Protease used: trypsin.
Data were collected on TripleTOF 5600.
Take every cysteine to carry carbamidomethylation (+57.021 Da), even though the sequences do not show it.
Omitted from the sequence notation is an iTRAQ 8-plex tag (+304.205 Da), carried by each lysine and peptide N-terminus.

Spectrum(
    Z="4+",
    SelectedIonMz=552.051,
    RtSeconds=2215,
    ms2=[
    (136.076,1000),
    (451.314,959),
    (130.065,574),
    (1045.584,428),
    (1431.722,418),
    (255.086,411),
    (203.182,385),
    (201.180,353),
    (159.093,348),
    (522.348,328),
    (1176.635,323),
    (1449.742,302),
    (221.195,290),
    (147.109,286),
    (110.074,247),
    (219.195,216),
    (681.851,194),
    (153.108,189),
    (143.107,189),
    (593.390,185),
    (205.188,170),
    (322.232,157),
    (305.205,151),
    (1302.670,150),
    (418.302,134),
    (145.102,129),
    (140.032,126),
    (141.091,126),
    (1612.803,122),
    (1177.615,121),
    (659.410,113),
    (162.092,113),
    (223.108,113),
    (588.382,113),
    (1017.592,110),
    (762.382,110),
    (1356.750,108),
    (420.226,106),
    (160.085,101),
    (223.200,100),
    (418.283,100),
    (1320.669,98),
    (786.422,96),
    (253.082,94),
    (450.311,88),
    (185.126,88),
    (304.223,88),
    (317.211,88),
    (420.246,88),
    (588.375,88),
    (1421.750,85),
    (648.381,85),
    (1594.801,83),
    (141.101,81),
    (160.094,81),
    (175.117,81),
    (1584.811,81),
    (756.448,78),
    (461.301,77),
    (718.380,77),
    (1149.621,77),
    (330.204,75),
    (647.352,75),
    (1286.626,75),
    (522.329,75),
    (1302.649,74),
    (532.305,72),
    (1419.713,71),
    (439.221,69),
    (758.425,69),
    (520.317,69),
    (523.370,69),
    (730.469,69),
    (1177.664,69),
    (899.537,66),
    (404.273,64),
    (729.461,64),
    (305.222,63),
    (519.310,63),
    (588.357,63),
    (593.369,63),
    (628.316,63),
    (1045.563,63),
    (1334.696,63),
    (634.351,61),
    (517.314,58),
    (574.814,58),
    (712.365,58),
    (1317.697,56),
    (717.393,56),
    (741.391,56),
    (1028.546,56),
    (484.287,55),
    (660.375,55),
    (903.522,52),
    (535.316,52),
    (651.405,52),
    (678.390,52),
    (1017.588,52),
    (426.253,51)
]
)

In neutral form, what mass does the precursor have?
Take the m/z, subtract 1.00728, multiply what remains by 4, and you get 2204.175 Da.

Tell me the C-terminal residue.
K (lysine).

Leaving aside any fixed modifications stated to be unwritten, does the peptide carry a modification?
The answer is no.

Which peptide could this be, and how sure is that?
1) LNDRIEMWSYAAK 99%

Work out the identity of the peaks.
- immonium Y, 136.076
- immonium W, 159.093
- immonium W isotope, 160.094
- b1, 418.302
- y1, 451.314
- y2, 522.348
- y3, 593.390
- b3, 647.352
- b8^2+, 681.851
- y4, 756.448
- b4-17, 786.422
- b5-17, 899.537
- a6, 1017.592
- b6-17, 1028.546
- b6, 1045.584
- b7, 1176.635
- a9, 1421.750
- b9-18, 1431.722
- b9, 1449.742
- a10, 1584.811
- b10-18, 1594.801
- b10, 1612.803